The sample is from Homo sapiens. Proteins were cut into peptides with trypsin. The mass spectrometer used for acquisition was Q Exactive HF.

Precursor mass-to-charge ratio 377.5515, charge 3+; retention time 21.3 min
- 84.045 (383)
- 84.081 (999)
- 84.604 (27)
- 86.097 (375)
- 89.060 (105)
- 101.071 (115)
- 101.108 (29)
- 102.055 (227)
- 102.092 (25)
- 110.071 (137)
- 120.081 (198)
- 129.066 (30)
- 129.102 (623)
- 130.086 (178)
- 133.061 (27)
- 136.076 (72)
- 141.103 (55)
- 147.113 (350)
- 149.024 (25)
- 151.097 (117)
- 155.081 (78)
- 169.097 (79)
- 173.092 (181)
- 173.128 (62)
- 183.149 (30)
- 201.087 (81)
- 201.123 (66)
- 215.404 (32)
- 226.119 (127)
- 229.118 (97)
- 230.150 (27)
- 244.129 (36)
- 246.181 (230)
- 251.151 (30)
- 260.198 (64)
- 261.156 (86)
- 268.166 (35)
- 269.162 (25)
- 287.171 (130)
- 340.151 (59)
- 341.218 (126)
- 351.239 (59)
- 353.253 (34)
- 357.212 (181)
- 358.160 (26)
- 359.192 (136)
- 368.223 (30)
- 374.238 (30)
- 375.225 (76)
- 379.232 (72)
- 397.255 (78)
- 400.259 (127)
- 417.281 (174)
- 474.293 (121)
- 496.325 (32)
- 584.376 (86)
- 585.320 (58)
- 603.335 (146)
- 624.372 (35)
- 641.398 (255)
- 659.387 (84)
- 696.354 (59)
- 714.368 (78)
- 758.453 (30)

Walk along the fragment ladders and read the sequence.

The precursor sits at m/z 377.5515 with charge 3+, so the neutral mass is 1129.633 Da.

y series, C-terminal residue first, counted from water plus a proton (19.018):
y1 147.113: +128.095 = K
y2 246.181: +99.068 = V
y3 375.225: +129.044 = E
y4 474.293: +99.068 = V
y5 603.335: +129.042 = E
Between the last y ion and the whole peptide (MH+): 527.30 = an unassigned stretch

Here is the b series, read from the N-terminus and starting from a proton (1.007):
b2 230.150: +229.143 = a gap that fits K + T (order open)
b3 287.171: +57.021 = G
b4 400.259: +113.088 = L/I

Given the precursor mass, the b ion at 400.259 and the y ion at 603.335 break bonds that are 128.05 apart: Q

These singly charged ions give only part of the sequence: <229.143>GLQEVEVK. L = Leu or Ile.

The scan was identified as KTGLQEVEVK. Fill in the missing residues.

- KT: calculated 229.143, observed 229.143
The whole peptide comes to 1129.634 Da, against 1129.633 measured.

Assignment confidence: secure, 99%
What each peak is: {"imm E-H2O": 84.045, "imm K-NH3": 84.081, "imm L/I": 86.097, "imm Q": 101.071, "a1": 101.108, "imm E": 102.055, "y1-H2O": 129.102, "y1-NH3": 130.086, "y1": 147.113, "b2": 230.150, "y2": 246.181, "b3-H2O": 269.162, "b3": 287.171, "int. EVE-H2O": 340.151, "y3-H2O": 357.212, "int. EVE": 358.160, "y3": 375.225, "b4": 400.259, "y4": 474.293, "y5-H2O": 585.320, "y5": 603.335, "y6-NH3": 714.368}